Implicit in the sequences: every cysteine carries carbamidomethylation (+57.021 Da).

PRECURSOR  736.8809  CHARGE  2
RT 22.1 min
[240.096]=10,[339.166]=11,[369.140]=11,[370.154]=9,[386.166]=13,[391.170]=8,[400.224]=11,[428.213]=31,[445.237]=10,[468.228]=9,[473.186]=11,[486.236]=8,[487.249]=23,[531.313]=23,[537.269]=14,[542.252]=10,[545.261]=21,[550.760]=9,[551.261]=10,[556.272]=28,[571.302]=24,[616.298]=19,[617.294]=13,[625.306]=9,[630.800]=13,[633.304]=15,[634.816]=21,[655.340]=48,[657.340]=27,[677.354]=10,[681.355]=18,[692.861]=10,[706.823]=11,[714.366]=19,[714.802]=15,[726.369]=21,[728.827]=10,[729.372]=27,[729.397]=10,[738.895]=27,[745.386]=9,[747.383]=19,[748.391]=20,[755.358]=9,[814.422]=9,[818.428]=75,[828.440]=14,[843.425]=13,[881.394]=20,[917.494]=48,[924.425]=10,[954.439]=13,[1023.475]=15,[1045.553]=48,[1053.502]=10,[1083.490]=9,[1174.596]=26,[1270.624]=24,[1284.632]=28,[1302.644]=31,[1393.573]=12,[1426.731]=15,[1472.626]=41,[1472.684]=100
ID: AVQEQVASEKAELA
Estimated probability: 99%
Modifications: none
Formula: C62H105N17O24
Calculated mass: 1471.7518 Da
Precursor error: -3.1 ppm
Explained intensity: 41%
Measured neutral mass: 1471.747 Da
Specificity: one end was not made by the enzyme
Assigned peaks: 531.313: y5, 747.383: y7, 818.428: y8, 917.494: y9, 1045.553: y10, 1174.596: y11, 1302.644: y12, 428.213: b4, 556.272: b5, 655.340: b6, 726.369: b7, 571.302: b11 2+, 1270.624: b12, 729.372: y7-H2O, 1284.632: y12-H2O, 386.166: internal QEQ

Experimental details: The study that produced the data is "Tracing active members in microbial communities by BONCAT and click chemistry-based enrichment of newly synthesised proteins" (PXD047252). The study covers Saccharomyces cerevisiae and Escherichia coli str. K-12 substr. W3110. The study develops a workflow to enrich newly synthesised proteins labelled by BONCAT (azidohomoalanine) using click chemistry and streptavidin affinity capture for metaproteomics. It was tested on a mixture of AHA-labelled E. coli shifted from glucose to lactose and unlabelled yeast. It was then applied to a laboratory biogas reactor community shifted from glucose to ethanol. Recorded for this sample: extract: newly synthesised protein eluate (amino acid-blocked streptavidin beads). Digestion of the proteins employed trypsin. Tandem mass spectra were obtained on Bruker Daltonics timsTOF series.